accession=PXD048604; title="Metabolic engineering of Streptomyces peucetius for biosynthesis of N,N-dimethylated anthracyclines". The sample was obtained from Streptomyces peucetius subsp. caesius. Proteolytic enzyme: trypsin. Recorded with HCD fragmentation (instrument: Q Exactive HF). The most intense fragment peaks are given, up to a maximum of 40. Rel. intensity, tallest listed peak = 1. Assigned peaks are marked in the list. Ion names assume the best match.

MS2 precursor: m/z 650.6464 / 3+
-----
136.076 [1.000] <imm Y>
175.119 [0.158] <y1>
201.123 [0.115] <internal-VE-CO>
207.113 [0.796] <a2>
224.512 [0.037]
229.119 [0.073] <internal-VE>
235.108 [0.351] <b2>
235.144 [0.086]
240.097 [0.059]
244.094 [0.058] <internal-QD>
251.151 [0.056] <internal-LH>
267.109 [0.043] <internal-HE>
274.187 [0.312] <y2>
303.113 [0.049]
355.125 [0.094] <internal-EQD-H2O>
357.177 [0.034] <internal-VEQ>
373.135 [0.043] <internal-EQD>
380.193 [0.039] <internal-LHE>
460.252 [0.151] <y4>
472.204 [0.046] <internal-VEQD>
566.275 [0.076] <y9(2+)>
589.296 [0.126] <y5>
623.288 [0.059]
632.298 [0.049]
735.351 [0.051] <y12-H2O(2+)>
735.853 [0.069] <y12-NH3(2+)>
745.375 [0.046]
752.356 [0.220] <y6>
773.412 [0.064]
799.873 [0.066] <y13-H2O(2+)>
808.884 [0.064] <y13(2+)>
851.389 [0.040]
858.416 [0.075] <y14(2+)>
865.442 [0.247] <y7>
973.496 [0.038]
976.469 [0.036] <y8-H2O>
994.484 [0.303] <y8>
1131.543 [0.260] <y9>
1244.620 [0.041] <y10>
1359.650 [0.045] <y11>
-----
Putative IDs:
* AYVEQDLHELYEGEVR (secure, 99%)
PTMs: none
Elemental formula: C86H128N22O30
Calculated mass: 1948.9167 Da
Error: +0.4 ppm
Intensity explained: 91%
Bond coverage: 12 of 15
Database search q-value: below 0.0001
Source protein: Methionine synthase (metH, A0ABY6I2M6)
Taxon: Streptomyces peucetius
Neutral mass: 1948.917 Da